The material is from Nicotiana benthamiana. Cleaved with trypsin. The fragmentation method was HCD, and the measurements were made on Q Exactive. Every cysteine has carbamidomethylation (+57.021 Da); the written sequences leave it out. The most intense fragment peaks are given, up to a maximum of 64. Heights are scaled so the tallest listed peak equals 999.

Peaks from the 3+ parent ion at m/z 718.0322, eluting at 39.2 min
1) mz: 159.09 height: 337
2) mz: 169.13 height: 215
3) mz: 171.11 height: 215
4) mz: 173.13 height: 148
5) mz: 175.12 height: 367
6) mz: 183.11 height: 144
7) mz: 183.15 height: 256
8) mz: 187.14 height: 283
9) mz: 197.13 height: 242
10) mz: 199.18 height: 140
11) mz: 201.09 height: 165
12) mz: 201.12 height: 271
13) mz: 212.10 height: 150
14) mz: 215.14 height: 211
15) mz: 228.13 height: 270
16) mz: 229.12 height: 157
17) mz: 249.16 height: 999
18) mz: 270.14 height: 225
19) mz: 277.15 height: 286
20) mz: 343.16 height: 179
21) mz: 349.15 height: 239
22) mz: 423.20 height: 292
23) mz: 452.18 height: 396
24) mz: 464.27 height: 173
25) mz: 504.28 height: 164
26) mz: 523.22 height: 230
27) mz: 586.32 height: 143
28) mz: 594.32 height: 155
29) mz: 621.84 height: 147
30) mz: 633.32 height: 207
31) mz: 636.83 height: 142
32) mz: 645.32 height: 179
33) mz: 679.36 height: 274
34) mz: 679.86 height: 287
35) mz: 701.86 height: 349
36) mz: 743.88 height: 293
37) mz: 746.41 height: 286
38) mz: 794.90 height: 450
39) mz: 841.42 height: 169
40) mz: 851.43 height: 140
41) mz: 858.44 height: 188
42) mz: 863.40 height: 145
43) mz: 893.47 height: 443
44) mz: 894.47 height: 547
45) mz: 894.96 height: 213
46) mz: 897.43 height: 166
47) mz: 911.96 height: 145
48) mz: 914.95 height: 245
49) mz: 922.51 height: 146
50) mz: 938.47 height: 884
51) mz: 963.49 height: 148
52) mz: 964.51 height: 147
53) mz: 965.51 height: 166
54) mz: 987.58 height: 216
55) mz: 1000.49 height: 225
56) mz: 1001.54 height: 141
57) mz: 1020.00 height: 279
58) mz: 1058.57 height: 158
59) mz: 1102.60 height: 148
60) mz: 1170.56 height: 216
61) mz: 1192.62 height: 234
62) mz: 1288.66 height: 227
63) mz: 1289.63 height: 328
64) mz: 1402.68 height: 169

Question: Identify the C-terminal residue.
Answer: Lysine, written K.

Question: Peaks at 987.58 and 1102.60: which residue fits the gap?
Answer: Spacing 115.02 -> aspartate (D), residue mass 115.03.

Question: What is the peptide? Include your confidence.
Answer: IYSSLWNADDWATRGGLVK
Assignment confidence: 0.99

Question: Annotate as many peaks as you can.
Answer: a2 (249.16); y17(2+) (938.47); y14(2+) (794.90); y13(2+) (701.86); imm W (159.09); b2 (277.15); y18(2+) (1020.00); internal GGL (228.13); y12 (1288.66); y9 (987.58); y16(2+) (894.96); y10 (1102.60); y15(2+) (851.43)

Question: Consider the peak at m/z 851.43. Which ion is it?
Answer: The signal at m/z 851.43 corresponds to y15(2+), namely the last 15 residues (LWNADDWATRGGLVK), charge 2+.

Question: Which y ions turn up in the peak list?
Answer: y9, y10, y12, y13, y14, y15, y16, y17 and y18.

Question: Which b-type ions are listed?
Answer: b2.